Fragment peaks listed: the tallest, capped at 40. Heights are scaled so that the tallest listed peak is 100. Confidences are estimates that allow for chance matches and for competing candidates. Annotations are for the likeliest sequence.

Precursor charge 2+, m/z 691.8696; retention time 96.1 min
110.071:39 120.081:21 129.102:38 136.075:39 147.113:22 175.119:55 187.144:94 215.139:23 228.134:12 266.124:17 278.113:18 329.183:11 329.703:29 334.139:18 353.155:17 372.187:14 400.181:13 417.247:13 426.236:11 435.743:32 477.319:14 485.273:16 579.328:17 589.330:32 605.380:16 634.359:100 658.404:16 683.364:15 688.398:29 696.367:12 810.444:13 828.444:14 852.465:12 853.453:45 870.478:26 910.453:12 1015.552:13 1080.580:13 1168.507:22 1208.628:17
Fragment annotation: 175.119: y1 +R, 658.404: y5, 870.478: y7 +PD, 435.743: y7(2+), 634.359: y12(2+), 400.181: b5, 1208.628: b12, 852.465: y7-H2O, 853.453: y7-NH3, 1080.580: y10-NH3, 372.187: a5, 683.364: precursor-NH3(2+), 228.134: internal GLG, 696.367: internal PDIVRD
What it could be: {"DGLGGLPDIVRDR": "probable"}
PTMs: none | Share of listed intensity explained: 39%
Probable co-eluting peptide: EKYPSLQVIGGNVVTAAQAK (3+, m/z 691.71): 147.113: y1, 417.247: y4, 589.330: y6, 688.398: y7, 1015.552: y11

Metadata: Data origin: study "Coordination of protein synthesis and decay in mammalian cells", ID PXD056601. The specimen is from Mus musculus. Cleaved with trypsin. The instrument in this experiment was Orbitrap Exploris 480; ions were fragmented by HCD.